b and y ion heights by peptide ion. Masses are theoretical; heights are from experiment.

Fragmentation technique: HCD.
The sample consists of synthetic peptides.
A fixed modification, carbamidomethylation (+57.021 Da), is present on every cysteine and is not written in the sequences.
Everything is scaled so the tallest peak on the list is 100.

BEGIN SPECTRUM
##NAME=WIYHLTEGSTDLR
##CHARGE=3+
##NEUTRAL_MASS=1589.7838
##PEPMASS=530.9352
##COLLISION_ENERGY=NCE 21
idx              Peak m/z         abundance [%]    assignment
1                646.318          100              y11++
2                288.203          73               y2
3                702.859          38               y12++
4                648.331          35               y6
5                300.171          30               b2
6                504.278          22               y4
7                472.237          19               b7++
8                407.716          16               b6++
9                777.374          16               y7
10               403.230          14               y3
11               591.310          14               y5
12               652.301          14               b11++
13               296.158          11               y5++
14               463.234          11               b3
15               500.748          11               b8++
16               439.714          8                y8++
17               564.786          8                y10++
18               878.421          8                y8
19               252.642          5                y4++
20               324.669          5                y6++
21               357.192          5                b5++
22               389.190          5                y7++
23               496.256          5                y9++
24               544.264          5                b9++
25               600.293          5                b4
26               713.377          5                b5
27               814.425          5                b6
28               943.467          5                b7
29               991.505          3                y9
30               1000.489         3                b8
END SPECTRUM

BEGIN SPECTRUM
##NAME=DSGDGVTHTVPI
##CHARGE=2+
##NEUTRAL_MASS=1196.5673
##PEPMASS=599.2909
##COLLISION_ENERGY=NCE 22
idx              Peak m/z         abundance [%]    assignment
1                229.155          100              y2
2                969.427          52               b10
3                533.744          3                b11++
4                870.359          3                b9
5                203.066          2                b2
6                375.115          2                b4
7                485.217          2                b10++
8                667.377          2                y6
9                823.467          2                y8
10               995.516          2                y10
11               531.205          1                b6
END SPECTRUM

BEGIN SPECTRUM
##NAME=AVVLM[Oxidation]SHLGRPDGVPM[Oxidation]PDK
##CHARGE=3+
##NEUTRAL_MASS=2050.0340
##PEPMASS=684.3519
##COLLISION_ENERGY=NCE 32
idx              Peak m/z         abundance [%]    assignment
1                171.113          100              b2
2                270.181          75               b3
3                359.193          73               y3
4                761.378          60               y14++
5                891.437          42               y16++
6                603.281          37               y5
7                834.895          35               y15++
8                940.971          35               y17++
9                592.790          31               y11++
10               649.332          26               y12++
11               147.113          25               y1
12               759.371          20               y7
13               717.862          17               y13++
14               724.888          14               b14++
15               617.333          13               b6
16               846.932          12               b16++
17               971.450          11               y9
18               383.265          10               b4
19               675.353          10               b13++
20               540.803          9                b10++
21               646.843          6                b12++
22               754.392          6                b7
23               262.140          5                y2
24               180.100          4                y3++
25               486.229          4                y9++
26               564.279          4                y10++
27               773.414          4                b15++
28               1080.598         4                b10
29               1297.657         4                y12
30               506.228          3                y4
31               530.301          3                b5
32               1184.573         3                y11
33               1448.768         3                b14
END SPECTRUM

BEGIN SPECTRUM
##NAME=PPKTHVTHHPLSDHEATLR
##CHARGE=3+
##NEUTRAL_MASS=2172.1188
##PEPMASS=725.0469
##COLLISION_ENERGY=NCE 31
idx              Peak m/z         abundance [%]    assignment
1                569.796          100              y10++
2                1138.585         99               y10
3                518.278          78               b9++
4                726.389          35               y6
5                898.489          32               b8
6                928.448          30               y8
7                638.326          26               y11++
8                1035.548         26               b9
9                1038.540         17               y18++
10               925.966          16               y16++
11               724.376          13               b13++
12               875.443          12               y15++
13               1041.532         10               y9
14               175.119          9                y1
15               464.728          9                y8++
16               841.416          9                y7
17               323.208          8                b3
18               460.288          8                y4
19               561.314          8                b5
20               623.346          8                b11++
21               757.379          8                y13++
22               990.014          8                y17++
23               589.330          7                y5
24               449.748          6                b8++
25               806.913          6                y14++
26               566.804          5                b10++
27               706.855          4                y12++
28               761.430          4                b7
29               857.426          4                b15++
30               1275.644         4                y11
31               195.113          3                b2
32               363.698          3                y6++
33               521.270          3                y9++
34               389.251          2                y3
35               424.255          2                b4
36               792.905          2                b14++
END SPECTRUM

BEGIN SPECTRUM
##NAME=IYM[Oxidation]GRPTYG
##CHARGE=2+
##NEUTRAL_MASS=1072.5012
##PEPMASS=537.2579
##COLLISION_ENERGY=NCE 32
idx              Peak m/z         abundance [%]    assignment
1                797.361          100              y7
2                650.326          82               y6
3                960.424          46               y8
4                480.716          25               y8++
5                734.365          18               b6
6                277.155          15               b2
7                239.103          12               y2
8                437.203          9                y4
9                481.212          7                b4
10               835.413          6                b7
11               637.313          5                b5
12               399.184          4                y7++
13               593.304          4                y5
14               367.686          2                b6++
15               418.210          2                b7++
16               424.190          2                b3
END SPECTRUM

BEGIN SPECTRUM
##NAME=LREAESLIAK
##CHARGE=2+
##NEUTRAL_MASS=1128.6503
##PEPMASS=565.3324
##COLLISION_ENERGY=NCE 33
idx              Peak m/z         abundance [%]    assignment
1                799.431          100              b7
2                218.150          53               y2
3                912.515          49               b8
4                147.113          36               y1
5                686.347          34               b6
6                983.552          26               b9
7                331.234          10               y3
8                599.315          10               b5
9                400.219          5                b7++
10               343.677          4                b6++
11               860.472          4                y8
12               531.350          3                y5
13               270.192          2                b2
14               444.318          1                y4
15               456.761          1                b8++
16               470.272          1                b4
17               731.430          1                y7
END SPECTRUM

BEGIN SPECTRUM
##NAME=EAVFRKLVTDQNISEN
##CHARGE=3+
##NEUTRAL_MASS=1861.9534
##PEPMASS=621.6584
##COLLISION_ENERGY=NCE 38
idx              Peak m/z         abundance [%]    assignment
1                133.061          100              y1
2                201.087          24               b2
3                701.378          20               b12++
4                580.327          11               b10++
5                1159.647         8                b10
6                300.155          7                b3
7                731.420          7                b6
8                603.325          6                b5
9                262.103          5                y2
10               349.135          4                y3
11               644.356          4                b11++
12               522.814          3                b9++
13               1044.620         3                b9
14               757.920          2                b13++
15               801.436          2                b14++
16               1287.706         2                b11
17               1401.749         2                b12
18               447.224          1                b4
19               472.290          1                b8++
END SPECTRUM

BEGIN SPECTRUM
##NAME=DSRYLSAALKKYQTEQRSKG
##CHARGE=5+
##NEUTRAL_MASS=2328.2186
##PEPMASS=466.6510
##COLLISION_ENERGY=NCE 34
idx              Peak m/z         abundance [%]    assignment
1                522.231          100              b4
2                612.820          91               y10++
3                359.167          90               b3
4                512.955          90               y13+++
5                676.868          85               y11++
6                565.644          68               y15+++
7                536.634          65               y14+++
8                635.315          51               b5
9                575.326          48               y5
10               805.416          41               y7
11               733.410          40               y12++
12               489.276          38               y12+++
13               768.928          37               y13++
14               451.581          31               y11+++
15               467.241          28               y8++
16               548.773          28               y9++
17               722.347          24               b6
18               1096.538         23               y9
19               403.212          20               y7++
20               933.475          19               y8
21               288.167          17               y5++
22               204.134          15               y2
23               793.384          13               b7
24               447.267          10               y4
25               361.677          8                b6++
26               864.421          8                b8
27               203.066          6                b2
28               804.447          6                y14++
29               1224.633         6                y10
30               291.166          5                y3
31               261.619          4                b4++
32               366.184          3                y9+++
END SPECTRUM

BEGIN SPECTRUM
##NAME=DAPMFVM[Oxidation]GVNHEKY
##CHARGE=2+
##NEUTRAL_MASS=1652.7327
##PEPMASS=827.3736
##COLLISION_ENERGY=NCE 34
idx              Peak m/z         abundance [%]    assignment
1                284.124          100              b3
2                846.410          51               y7
3                310.176          45               y2
4                993.446          44               y8
5                576.278          39               y4
6                690.321          36               y5
7                1092.514         36               y9
8                734.342          31               y12++
9                1239.583         31               y10
10               415.165          30               b4
11               620.295          27               y10++
12               562.233          19               b5
13               187.071          15               b2
14               439.219          14               y3
15               1370.623         14               y11
16               789.389          8                y6
17               497.227          6                y8++
18               685.815          6                y11++
19               546.761          5                y9++
20               661.301          5                b6
21               182.081          4                y1
22               1467.676         3                y12
23               769.860          2                y13++
END SPECTRUM

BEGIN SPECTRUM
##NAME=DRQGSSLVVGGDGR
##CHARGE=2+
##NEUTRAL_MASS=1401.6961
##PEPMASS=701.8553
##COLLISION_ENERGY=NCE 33
idx              Peak m/z         abundance [%]    assignment
1                644.342          100              y13++
2                232.140          83               y2
3                1171.570         52               b12
4                272.135          9                b2
5                461.210          9                y5
6                560.279          9                y6
7                659.347          9                y7
8                843.432          9                b8
9                942.500          9                b9
10               1003.517         9                y11
11               1056.543         9                b11
12               1131.575         9                y12
13               175.119          4                y1
14               744.363          4                b7
15               859.463          4                y9
END SPECTRUM

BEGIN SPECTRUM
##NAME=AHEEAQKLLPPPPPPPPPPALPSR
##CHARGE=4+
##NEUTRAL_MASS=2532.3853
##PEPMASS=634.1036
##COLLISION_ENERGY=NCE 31
idx              Peak m/z         abundance [%]    assignment
1                510.777          100              b9++
2                559.304          87               b10++
3                405.556          69               b11+++
4                373.205          67               b10+++
5                437.907          56               b12+++
6                737.430          49               y7
7                834.483          43               y8
8                640.378          37               y6
9                607.830          34               b11++
10               931.536          30               y9
11               470.258          27               b13+++
12               656.356          20               b12++
13               466.272          16               y9++
14               1028.589         16               y10
15               417.745          15               y8++
16               369.219          12               y7++
17               514.798          11               y10++
18               563.324          9                y11++
19               704.883          9                b13++
20               454.235          8                b8++
21               502.609          7                b14+++
22               209.103          6                b2
23               611.851          6                y12++
24               660.377          6                y13++
25               1125.641         6                y11
26               320.692          4                y6++
27               359.204          4                y3
28               666.284          4                b6
29               1020.547         4                b9
30               753.409          3                b14++
31               175.119          2                y1
32               338.146          2                b3
33               467.188          2                b4
34               472.288          2                y4
35               538.226          2                b5
36               543.325          2                y5
37               708.904          2                y14++
38               794.379          2                b7
39               801.936          2                b15++
40               1222.694         2                y12
41               907.463          1                b8
END SPECTRUM

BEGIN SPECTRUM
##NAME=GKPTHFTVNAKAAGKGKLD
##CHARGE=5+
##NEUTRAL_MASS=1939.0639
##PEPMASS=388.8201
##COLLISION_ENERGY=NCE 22
idx              Peak m/z         abundance [%]    assignment
1                186.124          100              b2
2                536.809          97               y11++
3                519.623          58               y15+++
4                432.245          51               y4
5                586.343          49               y12++
6                380.222          46               y8++
7                473.937          44               y14+++
8                479.788          30               y10++
9                553.306          30               y16+++
10               444.269          28               y9++
11               134.045          26               y1
12               636.867          24               y13++
13               424.914          21               y13+++
14               759.436          20               y8
15               261.145          14               b5++
16               617.362          14               y6
17               688.399          14               y7
18               391.231          13               y12+++
19               358.208          12               y11+++
20               328.175          11               b9+++
21               521.283          11               b5
22               344.703          10               y7++
23               710.401          10               y14++
24               309.184          8                y6++
25               320.194          8                y10+++
26               441.910          8                b13+++
27               434.737          6                b8++
28               503.616          6                b15+++
29               280.674          4                y5++
30               418.231          4                b12+++
31               460.918          4                b14+++
32               491.759          4                b9++
33               527.277          4                b10++
34               375.224          3                y3
35               384.224          3                b4
36               560.340          3                y5
37               887.531          3                y9
38               257.138          2                b7+++
39               283.176          2                b3
40               290.161          2                b8+++
41               334.679          2                b6++
42               628.355          2                y18+++
43               769.399          2                b7
END SPECTRUM

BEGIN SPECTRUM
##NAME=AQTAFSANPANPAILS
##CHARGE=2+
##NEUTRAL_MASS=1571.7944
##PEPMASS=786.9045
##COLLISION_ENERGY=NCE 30
idx              Peak m/z         abundance [%]    assignment
1                1073.501         100              b11
2                219.134          97               y2
3                500.308          87               y5
4                200.103          70               b2
5                519.256          62               b5
6                791.368          59               b8
7                1241.591         46               b13
8                301.151          44               b3
9                372.188          35               b4
10               959.458          33               b10
11               782.441          30               y8
12               606.288          17               b6
13               677.325          14               b7
14               888.421          10               b9
15               332.218          8                y3
16               1354.675         8                b14
17               106.050          5                y1
18               896.484          5                y9
END SPECTRUM

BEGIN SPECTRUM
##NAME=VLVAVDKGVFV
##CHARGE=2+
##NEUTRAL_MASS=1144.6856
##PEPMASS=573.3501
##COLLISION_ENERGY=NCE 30
idx              Peak m/z         abundance [%]    assignment
1                213.160          100              b2
2                834.472          59               y8
3                933.540          48               y9
4                265.155          28               y2
5                763.435          27               y7
6                312.228          20               b3
7                881.545          17               b9
8                118.086          16               y1
9                664.366          16               y6
10               417.740          14               y8++
11               782.477          11               b8
12               383.265          10               b4
13               549.340          5                y5
14               1028.614         5                b10
END SPECTRUM